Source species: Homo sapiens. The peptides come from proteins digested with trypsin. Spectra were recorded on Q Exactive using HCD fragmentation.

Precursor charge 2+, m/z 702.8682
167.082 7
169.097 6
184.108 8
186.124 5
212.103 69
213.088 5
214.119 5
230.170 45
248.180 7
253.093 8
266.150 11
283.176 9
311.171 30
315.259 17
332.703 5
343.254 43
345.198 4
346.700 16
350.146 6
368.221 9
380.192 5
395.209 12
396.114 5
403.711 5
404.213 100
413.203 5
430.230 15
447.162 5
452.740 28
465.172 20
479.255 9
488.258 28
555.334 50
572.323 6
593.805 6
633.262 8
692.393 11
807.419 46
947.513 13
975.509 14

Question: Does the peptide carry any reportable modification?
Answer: Yes, as follows: a TMT 6/10/11-plex tag on the N-terminus.

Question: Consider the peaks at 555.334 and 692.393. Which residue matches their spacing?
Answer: The step is 137.059; histidine (H) has residue mass 137.059 and matches it.

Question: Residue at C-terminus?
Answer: T = threonine.

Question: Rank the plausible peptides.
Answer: [TMT6plex]-IPDHDPAPNVT (99%)

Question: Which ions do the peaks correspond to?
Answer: PA internal 169.097, PN-CO internal 184.108, NV-CO internal 186.124, PN internal 212.103, PD internal 213.088, NV internal 214.119, whole tag 230.170, DH internal 253.093, PAP internal 266.150, PNV internal 311.171, a1 315.259, b1 343.254, PDH internal 350.146, PAPN internal 380.192, b5-H2O(2+) 395.209, b5(2+) 404.213, y4-NH3 413.203, y4 430.230, b6(2+) 452.740, PDHD internal 465.172, b7-H2O(2+) 479.255, b7(2+) 488.258, b3 555.334, b9(2+) 593.805, PDHDPA internal 633.262, b4 692.393, b5 807.419, a7 947.513, b7 975.509

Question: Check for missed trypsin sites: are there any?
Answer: No missed sites.